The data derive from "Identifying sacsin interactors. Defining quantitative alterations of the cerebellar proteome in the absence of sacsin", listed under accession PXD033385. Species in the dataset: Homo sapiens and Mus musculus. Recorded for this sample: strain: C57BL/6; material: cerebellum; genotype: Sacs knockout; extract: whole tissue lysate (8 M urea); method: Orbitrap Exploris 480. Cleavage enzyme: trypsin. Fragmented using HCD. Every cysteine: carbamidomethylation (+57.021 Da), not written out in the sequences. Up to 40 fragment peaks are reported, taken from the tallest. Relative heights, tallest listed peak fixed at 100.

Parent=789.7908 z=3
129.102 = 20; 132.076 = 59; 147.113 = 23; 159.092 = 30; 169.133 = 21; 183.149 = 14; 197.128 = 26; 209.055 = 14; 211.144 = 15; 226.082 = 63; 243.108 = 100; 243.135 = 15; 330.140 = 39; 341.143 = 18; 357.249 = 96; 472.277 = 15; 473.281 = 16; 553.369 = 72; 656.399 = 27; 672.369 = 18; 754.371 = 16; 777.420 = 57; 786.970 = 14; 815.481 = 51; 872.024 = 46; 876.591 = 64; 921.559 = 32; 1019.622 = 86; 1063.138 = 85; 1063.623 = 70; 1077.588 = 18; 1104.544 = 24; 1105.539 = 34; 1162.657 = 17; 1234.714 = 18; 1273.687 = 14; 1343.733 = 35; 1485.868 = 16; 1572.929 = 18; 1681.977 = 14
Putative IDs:
1) NQSPVVLGPIKN[Deamidated]QDPIIPVPLK (75%)
2) NQSPVVLGPIKNQ[Deamidated]DPIIPVPLK (25%)
The doubt is over which residue is modified.
From protein: Microtubule-associated protein 6 (Map6, Q7TSJ2)
Residues: 830-851
Organism: Mus musculus
Fragment ions, taking the likeliest candidate: 243.108 [b2], 357.249 [y3], 1019.622 [y19++], 1063.138 [y20++], 553.369 [y5], 876.591 [y8], 226.082 [b2-NH3], 777.420 [b8-H2O], 815.481 [y15++], 872.024 [y16++], 330.140 [b3], 921.559 [y17++], 197.128 [int(PV)], 147.113 [y1], 169.133 [int(PV-CO)], 129.102 [y1-H2O], 1572.929 [y14], 341.143 [int(QDP)], 1234.714 [y11], 211.144 [int(PI)], 183.149 [int(PI-CO)], 786.970 [y14++]